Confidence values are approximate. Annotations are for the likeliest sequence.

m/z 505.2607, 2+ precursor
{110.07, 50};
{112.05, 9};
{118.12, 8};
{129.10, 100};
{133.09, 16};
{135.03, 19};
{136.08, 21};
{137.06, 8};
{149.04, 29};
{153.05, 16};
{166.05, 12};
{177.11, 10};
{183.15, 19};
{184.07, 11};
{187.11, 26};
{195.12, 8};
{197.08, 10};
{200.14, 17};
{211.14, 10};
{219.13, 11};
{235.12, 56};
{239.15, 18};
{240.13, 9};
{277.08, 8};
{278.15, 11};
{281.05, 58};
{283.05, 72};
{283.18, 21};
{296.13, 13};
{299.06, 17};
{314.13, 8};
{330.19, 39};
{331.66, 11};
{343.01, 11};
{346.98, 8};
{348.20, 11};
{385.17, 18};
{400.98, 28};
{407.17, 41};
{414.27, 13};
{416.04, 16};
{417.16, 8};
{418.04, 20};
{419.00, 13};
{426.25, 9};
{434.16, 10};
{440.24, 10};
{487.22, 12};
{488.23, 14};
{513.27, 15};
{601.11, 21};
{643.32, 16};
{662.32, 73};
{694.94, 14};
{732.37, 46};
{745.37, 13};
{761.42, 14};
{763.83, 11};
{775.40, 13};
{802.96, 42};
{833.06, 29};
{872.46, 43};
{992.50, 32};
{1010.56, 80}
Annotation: 110.07 (immonium H), 235.12 (b2), 278.15 (y2), 296.13 (int(PSE-H2O)), 314.13 (int(PSE)), 330.19 (b3-H2O), 331.66 (y6^2+), 348.20 (b3), 385.17 (int(PSEA)), 513.27 (int(PSEAK)), 643.32 (b6-H2O), 662.32 (y6), 732.37 (b7), 775.40 (y7), 872.46 (y8)
Shortlist:
#1 HPIPSEAKM (prob. 99%)
Precursor error: +0.6 ppm
Intensity explained: 29%
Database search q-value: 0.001
Protein match: Cyclic AMP-dependent transcription factor ATF-7 (ATF7, P17544)
Position in protein: 250-258
Species: Homo sapiens

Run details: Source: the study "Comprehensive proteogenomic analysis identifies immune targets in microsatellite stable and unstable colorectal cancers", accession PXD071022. Sample origin: Homo sapiens. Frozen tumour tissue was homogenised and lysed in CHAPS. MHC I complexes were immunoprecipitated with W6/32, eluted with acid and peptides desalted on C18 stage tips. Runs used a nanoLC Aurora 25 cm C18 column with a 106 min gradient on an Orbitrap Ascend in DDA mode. Protease treatment was omitted before the peptides were measured. The mass spectrometer used for acquisition was Orbitrap Ascend.